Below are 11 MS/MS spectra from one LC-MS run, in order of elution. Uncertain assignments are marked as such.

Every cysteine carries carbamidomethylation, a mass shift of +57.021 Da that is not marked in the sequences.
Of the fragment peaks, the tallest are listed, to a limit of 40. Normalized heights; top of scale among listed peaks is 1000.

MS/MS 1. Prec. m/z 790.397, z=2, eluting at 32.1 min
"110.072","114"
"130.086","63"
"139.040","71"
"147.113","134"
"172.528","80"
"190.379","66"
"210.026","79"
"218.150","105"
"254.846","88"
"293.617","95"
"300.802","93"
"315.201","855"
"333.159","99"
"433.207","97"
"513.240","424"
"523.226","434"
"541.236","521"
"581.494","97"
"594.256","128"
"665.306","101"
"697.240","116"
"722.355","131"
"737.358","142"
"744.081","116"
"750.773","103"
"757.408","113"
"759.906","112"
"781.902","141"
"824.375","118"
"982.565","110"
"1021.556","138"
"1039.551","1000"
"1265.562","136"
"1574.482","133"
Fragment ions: 147.11: y1 +K, 218.15: y2 +A, 315.20: y3 +P, 1039.55: y10, 541.24: b6, 737.36: b8 +PV, 130.09: y1-NH3, 1021.56: y10-H2O, 523.23: b6-H2O, 513.24: a6, 110.07: imm. H
Assignment: TGTSGHPVSPWGTPAK
Estimated confidence: probable, 90%
Observed mass: 1578.779 Da

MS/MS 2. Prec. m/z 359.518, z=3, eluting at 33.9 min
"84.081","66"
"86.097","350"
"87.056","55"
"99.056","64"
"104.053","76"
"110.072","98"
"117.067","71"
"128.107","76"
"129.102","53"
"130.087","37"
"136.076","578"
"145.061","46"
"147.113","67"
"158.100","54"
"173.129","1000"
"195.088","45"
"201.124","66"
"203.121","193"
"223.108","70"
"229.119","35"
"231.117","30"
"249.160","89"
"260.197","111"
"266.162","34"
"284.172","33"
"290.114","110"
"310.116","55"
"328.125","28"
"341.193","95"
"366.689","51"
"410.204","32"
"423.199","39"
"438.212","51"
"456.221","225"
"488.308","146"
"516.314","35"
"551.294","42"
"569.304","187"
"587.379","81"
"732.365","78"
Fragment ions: 147.11: y1 +K, 284.17: y2 +H, 341.19: y3 +G, 456.22: y4 +D, 569.30: y5 +I, 732.37: y6 +Y, 366.69: y6(2+), 410.20: y7(2+) +S, 201.12: b2 +SI, 129.10: y1-H2O, 130.09: y1-NH3, 266.16: y2-H2O, 438.21: y4-H2O, 551.29: y5-H2O, 173.13: a2, 117.07: int. GS-CO, 145.06: int. GS, 195.09: int. GH, 229.12: int. ID, 310.12: int. DGH, 423.20: int. IDGH, 84.08: imm. K-NH3, 86.10: imm. L/I, 110.07: imm. H, 136.08: imm. Y
Assignment: SIGSYIDGHK
Estimated confidence: secure, 99%
Observed mass: 1075.532 Da

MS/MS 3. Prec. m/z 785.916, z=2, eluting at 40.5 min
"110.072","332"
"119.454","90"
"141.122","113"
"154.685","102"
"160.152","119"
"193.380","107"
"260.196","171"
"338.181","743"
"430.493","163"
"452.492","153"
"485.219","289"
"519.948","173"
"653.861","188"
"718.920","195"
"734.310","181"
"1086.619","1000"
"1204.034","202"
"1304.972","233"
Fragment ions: 260.20: y2 +LK, 1086.62: y11, 338.18: b3 +SIH, 485.22: b4 +M[+15.9949], 110.07: imm. H
Assignment: SIHM[+15.9949]PLQSGSSAVLK
Estimated confidence: uncertain, 60%
Observed mass: 1569.817 Da

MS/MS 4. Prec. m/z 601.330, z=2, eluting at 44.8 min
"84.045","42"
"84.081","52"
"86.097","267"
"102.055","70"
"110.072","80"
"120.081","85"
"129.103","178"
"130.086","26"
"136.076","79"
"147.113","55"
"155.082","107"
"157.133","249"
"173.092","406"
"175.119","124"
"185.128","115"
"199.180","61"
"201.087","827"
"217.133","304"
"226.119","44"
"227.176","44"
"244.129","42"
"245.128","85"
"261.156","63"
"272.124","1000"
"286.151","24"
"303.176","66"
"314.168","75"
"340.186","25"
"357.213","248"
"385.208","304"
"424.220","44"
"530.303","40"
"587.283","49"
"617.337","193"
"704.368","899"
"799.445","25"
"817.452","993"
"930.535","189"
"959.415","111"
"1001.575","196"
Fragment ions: 175.12: y1 +R, 303.18: y2 +Q, 530.30: y4 +NI, 617.34: y5 +S, 704.37: y6 +S, 817.45: y7 +I, 930.54: y8 +I, 1001.58: y9 +A, 201.09: b2 +AE, 272.12: b3 +A, 385.21: b4 +I, 286.15: y2-NH3, 799.45: y7-H2O, 173.09: a2, 244.13: a3, 357.21: a4, 157.13: int. AI-CO, 185.13: int. AI, 199.18: int. II-CO, 227.18: int. II, 84.05: imm. E-H2O, 86.10: imm. L/I, 102.06: imm. E
Assignment: AEAIISSNIQR
Estimated confidence: secure, 99%
Observed mass: 1200.645 Da

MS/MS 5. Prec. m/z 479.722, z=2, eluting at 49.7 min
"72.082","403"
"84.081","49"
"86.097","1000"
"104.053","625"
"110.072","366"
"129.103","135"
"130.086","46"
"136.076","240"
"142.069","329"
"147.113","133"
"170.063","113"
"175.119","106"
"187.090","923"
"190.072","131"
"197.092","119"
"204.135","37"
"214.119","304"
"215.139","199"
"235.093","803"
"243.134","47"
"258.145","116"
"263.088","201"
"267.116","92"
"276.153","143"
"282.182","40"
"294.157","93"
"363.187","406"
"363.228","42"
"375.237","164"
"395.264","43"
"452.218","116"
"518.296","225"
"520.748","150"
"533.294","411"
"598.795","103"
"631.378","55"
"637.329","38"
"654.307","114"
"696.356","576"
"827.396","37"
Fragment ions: 147.11: y1 +K, 276.15: y2 +E, 363.19: y3 +S, 533.29: y5 +GI, 696.36: y6 +Y, 827.40: y7 +M, 263.09: b2 +MM, 129.10: y1-H2O, 130.09: y1-NH3, 258.15: y2-H2O, 235.09: a2, 84.08: imm. K-NH3, 86.10: imm. L/I, 104.05: imm. M, 136.08: imm. Y
Assignment: MMYGISEK
Estimated confidence: secure, 99%
Observed mass: 957.429 Da

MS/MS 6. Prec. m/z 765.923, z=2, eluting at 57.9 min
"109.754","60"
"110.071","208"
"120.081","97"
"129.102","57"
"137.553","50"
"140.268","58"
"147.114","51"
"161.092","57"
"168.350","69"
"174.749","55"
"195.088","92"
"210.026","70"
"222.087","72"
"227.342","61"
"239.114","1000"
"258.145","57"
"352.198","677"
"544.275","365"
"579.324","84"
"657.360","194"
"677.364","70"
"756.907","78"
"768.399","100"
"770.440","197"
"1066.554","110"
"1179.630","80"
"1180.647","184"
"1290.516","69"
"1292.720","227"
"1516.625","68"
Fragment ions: 147.11: y1 +K, 768.40: y7, 1066.55: y10 +NAI, 1179.63: y11 +L, 1292.72: y12 +I, 239.11: b2 +TH, 352.20: b3 +I, 579.32: b5 +LN, 129.10: y1-H2O, 258.15: y2-H2O, 756.91: precursor-H2O(2+), 110.07: imm. H
Assignment: THILNAIGNHALEK
Estimated confidence: probable, 90%
Observed mass: 1529.831 Da

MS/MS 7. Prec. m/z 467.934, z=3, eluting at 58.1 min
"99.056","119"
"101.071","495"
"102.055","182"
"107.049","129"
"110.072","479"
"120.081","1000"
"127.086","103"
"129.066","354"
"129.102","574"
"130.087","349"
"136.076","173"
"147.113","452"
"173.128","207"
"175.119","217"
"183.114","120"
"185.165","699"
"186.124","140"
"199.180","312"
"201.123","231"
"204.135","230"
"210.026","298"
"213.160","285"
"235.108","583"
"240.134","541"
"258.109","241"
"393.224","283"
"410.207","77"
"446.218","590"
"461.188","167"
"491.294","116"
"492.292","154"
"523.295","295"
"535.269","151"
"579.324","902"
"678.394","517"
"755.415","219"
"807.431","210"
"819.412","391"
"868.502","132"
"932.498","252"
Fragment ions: 147.11: y1 +K, 204.14: y2 +G, 819.41: y8, 410.21: y8(2+), 932.50: y9 +I, 523.30: y10(2+) +I, 129.10: y1-H2O, 130.09: y1-NH3, 186.12: y2-H2O, 755.42: y8-CH4SO, 868.50: y9-CH4SO, 491.29: y10-CH4SO(2+), 240.13: b3-H2O
Assignment: GSLVIIGARPSM[+15.9949]GK
Estimated confidence: uncertain, 45%
Close rivals: GSLVILGARPSM[+15.9949]GK, uncertain, 45%
The I/L forms fit the peaks equally well.
Observed mass: 1400.780 Da

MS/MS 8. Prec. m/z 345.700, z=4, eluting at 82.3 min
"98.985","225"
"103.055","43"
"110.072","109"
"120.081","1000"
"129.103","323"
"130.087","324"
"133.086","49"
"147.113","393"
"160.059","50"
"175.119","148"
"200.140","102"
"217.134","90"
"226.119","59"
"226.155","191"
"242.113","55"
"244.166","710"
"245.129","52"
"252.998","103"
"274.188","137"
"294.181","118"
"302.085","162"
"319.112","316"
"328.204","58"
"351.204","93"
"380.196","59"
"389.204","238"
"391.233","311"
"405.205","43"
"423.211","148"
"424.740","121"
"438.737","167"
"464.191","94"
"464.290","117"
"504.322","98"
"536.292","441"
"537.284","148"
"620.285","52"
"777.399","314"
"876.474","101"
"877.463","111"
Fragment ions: 147.11: y1 +K, 244.17: y2 +P, 391.23: y3 +F, 504.32: y4 +I, 423.21: b3 +ERH, 536.29: b4 +L, 777.40: b7 +PSG, 389.20: b7(2+), 876.47: b8 +V, 438.74: b8(2+), 129.10: y1-H2O, 130.09: y1-NH3, 226.16: y2-H2O, 405.21: b3-H2O, 380.20: b7-H2O(2+), 217.13: int. FP-CO, 242.11: int. PSG, 245.13: int. FP, 110.07: imm. H, 120.08: imm. F
Assignment: ERHLPSGVIFPK
Estimated confidence: secure, 99%
Observed mass: 1378.771 Da

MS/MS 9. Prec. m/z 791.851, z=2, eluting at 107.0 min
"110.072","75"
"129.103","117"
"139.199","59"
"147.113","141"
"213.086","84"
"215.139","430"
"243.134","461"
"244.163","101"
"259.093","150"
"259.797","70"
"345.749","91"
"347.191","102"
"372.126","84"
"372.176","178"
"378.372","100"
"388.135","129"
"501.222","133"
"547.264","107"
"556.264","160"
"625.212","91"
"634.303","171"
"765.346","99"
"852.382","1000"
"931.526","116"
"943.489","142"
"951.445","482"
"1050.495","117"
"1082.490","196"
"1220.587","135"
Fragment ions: 147.11: y1 +K, 547.26: y5, 634.30: y6 +S, 765.35: y7 +M, 852.38: y8 +S, 951.45: y9 +V, 1082.49: y10 +M, 243.13: b2 +LE, 372.18: b3 +E, 501.22: b4 +E, 129.10: y1-H2O, 215.14: a2, 259.09: int. EE, 388.14: int. EEE
Assignment: LEEEMVSMSGDEVK
Estimated confidence: secure, 99%
Observed mass: 1581.687 Da

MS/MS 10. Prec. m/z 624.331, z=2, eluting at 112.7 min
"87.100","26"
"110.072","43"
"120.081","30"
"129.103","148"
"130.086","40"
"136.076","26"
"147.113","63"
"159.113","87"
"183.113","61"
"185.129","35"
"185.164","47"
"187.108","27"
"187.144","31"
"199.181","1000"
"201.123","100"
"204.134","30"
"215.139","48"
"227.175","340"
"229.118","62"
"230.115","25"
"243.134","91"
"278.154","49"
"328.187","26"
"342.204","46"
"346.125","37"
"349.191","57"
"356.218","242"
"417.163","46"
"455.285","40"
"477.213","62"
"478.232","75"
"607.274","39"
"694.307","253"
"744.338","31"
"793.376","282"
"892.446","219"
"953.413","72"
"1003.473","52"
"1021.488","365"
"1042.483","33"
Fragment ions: 147.11: y1 +K, 278.15: y2 +M, 349.19: y3 +A, 478.23: y4 +E, 607.27: y5 +E, 694.31: y6 +S, 793.38: y7 +V, 892.45: y8 +V, 1021.49: y9 +E, 227.18: b2 +LI, 356.22: b3 +E, 455.29: b4 +V, 129.10: y1-H2O, 130.09: y1-NH3, 1003.47: y9-H2O, 199.18: a2, 159.11: int. VS-CO, 187.11: int. VS, 201.12: int. EV-CO, 215.14: int. IE-CO, 229.12: int. EV, 243.13: int. IE, 328.19: int. EVV, 342.20: int. IEV, 346.13: int. SEE, 417.16: int. SEEA
Assignment: LIEVVSEEAMK
Estimated confidence: secure, 99%
Observed mass: 1246.647 Da

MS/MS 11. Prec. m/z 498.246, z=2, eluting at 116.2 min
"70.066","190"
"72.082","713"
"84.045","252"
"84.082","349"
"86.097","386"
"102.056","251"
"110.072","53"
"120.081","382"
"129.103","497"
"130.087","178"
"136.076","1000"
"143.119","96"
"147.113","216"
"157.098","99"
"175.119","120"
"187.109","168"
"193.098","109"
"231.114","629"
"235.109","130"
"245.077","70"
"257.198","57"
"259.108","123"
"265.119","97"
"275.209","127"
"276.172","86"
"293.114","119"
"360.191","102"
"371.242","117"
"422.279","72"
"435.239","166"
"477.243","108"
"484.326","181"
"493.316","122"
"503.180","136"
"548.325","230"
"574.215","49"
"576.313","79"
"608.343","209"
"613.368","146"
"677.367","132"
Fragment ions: 147.11: y1 +K, 275.21: y2 +K, 422.28: y3 +F, 493.32: y4 +A, 608.34: y5 +D, 259.11: b2 +[-17.0265]-QF, 503.18: b4 +ED, 574.22: b5 +A, 129.10: y1-H2O, 130.09: y1-NH3, 257.20: y2-H2O, 360.19: y6-H2O(2+), 84.05: a1, 231.11: a2, 84.08: imm. K-NH3, 102.06: imm. E, 120.08: imm. F
Assignment: [-17.0265]-QFEDAFKK
Estimated confidence: secure, 99%
Observed mass: 994.477 Da

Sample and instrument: Peptides were generated by digestion with trypsin.